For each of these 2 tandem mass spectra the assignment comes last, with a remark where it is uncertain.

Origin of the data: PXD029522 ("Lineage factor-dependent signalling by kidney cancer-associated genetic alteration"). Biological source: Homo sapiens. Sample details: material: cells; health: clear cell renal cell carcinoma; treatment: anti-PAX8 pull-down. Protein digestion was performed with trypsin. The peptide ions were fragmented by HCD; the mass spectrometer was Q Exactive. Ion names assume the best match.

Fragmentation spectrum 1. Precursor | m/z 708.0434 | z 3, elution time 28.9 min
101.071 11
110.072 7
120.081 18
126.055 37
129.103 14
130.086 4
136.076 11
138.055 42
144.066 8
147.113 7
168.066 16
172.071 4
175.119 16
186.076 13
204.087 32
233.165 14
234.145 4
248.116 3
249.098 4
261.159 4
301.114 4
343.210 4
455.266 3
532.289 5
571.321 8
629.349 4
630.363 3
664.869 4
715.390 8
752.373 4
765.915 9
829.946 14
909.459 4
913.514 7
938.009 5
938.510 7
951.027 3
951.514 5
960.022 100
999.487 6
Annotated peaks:
101.071,immonium Q
120.081,immonium F
138.055,HexNAc fragment oxonium
144.066,HexNAc fragment oxonium
168.066,HexNAc-2H2O oxonium
175.119,y1
186.076,HexNAc-H2O oxonium
204.087,HexNAc oxonium
233.165,a2
261.159,b2
455.266,y4-NH3
629.349,y12++
630.363,y6
664.869,y13++
715.390,y14++
765.915,y15++
829.946,y16++
913.514,y9
960.022,Y0++
Putative IDs:
#1 FIQTTASTRPSVSAPTVR with O-linked sugar of composition HexNAc1 (+203.079 Da); the site is not settled (prob. 0.90)

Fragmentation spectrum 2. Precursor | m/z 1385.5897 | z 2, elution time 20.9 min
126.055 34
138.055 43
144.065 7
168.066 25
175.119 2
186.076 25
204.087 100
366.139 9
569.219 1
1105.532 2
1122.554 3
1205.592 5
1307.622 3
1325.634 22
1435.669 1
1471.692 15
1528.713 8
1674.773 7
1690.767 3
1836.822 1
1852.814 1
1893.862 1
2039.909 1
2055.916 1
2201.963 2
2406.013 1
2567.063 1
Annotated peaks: -
Putative IDs: none found